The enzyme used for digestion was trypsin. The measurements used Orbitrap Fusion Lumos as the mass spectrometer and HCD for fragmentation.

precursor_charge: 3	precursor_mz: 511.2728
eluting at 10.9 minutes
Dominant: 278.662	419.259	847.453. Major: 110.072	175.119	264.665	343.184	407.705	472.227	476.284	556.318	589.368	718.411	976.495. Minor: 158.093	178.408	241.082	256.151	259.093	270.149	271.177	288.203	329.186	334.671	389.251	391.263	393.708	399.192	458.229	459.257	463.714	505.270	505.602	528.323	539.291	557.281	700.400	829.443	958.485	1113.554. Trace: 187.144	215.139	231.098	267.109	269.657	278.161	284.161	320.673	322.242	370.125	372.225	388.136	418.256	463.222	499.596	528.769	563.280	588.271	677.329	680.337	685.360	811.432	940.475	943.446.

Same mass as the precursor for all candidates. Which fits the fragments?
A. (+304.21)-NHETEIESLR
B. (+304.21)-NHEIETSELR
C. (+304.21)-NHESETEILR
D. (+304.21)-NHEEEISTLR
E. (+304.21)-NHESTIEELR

D: (+304.21)-NHEEEISTLR.

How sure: 0.99
What each peak is: 175.119 (y1), 288.203 (y2), 389.251 (y3), 476.284 (y4), 589.368 (y5), 718.411 (y6), 847.453 (y7), 976.495 (y8), 1113.554 (y9), 557.281 (y9++), 419.259 (b1), 556.318 (b2), 278.662 (b2++), 685.360 (b3), 343.184 (b3++), 407.705 (b4++), 943.446 (b5), 472.227 (b5++), 528.769 (b6++), 158.093 (y1-NH3), 271.177 (y2-NH3), 372.225 (y3-NH3), 459.257 (y4-NH3), 700.400 (y6-H2O), 829.443 (y7-H2O), 958.485 (y8-H2O), 539.291 (b2-NH3), 269.657 (b2-H2O++), 270.149 (b2-NH3++), 334.671 (b3-NH3++), 399.192 (b4-NH3++), 463.222 (b5-H2O++), 463.714 (b5-NH3++), 563.280 (b7-H2O++), 391.263 (a1), 528.323 (a2), 505.270 (precursor-H2O+++), 505.602 (precursor-NH3+++), 187.144 (internal TL-CO), 215.139 (internal TL), 231.098 (internal EE-CO), 241.082 (internal EE-H2O), 259.093 (internal EE), 267.109 (internal HE), 370.125 (internal EEE-H2O), 388.136 (internal EEE), 110.072 (immonium H)